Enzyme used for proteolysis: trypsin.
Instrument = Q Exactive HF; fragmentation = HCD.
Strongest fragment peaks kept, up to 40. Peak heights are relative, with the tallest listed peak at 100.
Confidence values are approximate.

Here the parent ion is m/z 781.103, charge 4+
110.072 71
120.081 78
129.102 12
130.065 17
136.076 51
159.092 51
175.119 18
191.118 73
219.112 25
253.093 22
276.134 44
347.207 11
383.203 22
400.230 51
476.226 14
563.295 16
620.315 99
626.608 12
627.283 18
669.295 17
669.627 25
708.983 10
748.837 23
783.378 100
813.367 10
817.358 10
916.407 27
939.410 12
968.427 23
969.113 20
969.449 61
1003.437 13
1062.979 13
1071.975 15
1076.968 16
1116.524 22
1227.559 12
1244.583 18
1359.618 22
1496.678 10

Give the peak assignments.
175.119 → y1
400.230 → y3
563.295 → y4
620.315 → y5
783.378 → y6
969.449 → y7
1116.524 → y8
1244.583 → y9
1359.618 → y10
1496.678 → y11
748.837 → y11^2
817.358 → y12^2
1071.975 → y16^2
916.407 → y21^3
968.427 → y23^3
219.112 → b2
276.134 → b3
627.283 → b6
813.367 → b14^2
939.410 → b16^2
626.608 → b16^3
1003.437 → b17^2
669.295 → b17^3
1076.968 → b18^2
383.203 → y3-NH3
1227.559 → y9-NH3
1062.979 → y16-H2O^2
191.118 → a2
253.093 → int(HD)
110.072 → imm(H)
120.081 → imm(F)
136.076 → imm(Y)
159.092 → imm(W)
669.627 → b17^3 M+1

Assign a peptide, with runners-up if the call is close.
AFGVHDQSHSFQFHHDQFWYGYPQR
Probability: 0.99
Not ruled out: n/a